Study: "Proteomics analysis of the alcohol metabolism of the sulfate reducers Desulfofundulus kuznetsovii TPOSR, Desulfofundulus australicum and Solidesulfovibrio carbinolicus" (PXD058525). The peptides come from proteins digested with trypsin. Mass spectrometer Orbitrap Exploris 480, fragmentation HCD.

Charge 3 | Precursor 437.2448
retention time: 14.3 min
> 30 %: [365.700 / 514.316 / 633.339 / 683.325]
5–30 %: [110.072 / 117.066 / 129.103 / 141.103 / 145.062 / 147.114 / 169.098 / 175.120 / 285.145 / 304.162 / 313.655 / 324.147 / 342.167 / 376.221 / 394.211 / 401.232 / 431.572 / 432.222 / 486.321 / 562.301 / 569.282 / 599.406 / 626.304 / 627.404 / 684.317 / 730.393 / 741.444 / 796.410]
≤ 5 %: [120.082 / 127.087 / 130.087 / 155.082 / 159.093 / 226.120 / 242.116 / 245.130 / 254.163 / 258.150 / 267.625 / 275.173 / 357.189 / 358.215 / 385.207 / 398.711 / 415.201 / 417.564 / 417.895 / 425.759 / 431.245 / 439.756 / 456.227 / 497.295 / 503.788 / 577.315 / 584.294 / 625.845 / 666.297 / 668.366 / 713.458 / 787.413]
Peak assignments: 110.072 Imm-H, 120.082 Imm-F, 175.120 y1, 245.130 int PF, 254.163 b2, 285.145 y4^2, 304.162 y2, 313.655 y5^2, 342.167 y6^2, 358.215 int PFL, 398.711 y7^2, 401.232 b3, 431.245 parent-H2O^3, 431.572 parent-NH3^3, 432.222 y3, 439.756 b8^2, 486.321 a4, 497.295 b4-NH3, 503.788 b9^2, 514.316 b4, 569.282 y4, 577.315 y10^2, 599.406 a5, 626.304 y5, 627.404 b5, 666.297 y6-NH3, 683.325 y6, 741.444 b7, 796.410 y7
Putative peptide: RPFLIGGHQER (confidence 99%)
Bonds covered: 10 of 10
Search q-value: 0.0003
Protein match: Cysteine desulfurase (nifS, A0A4P6HKH4)
Protein positions: 221-231
Neutral mass: 1308.713 Da
Specificity: one end was not made by the enzyme
Order taken from the database: none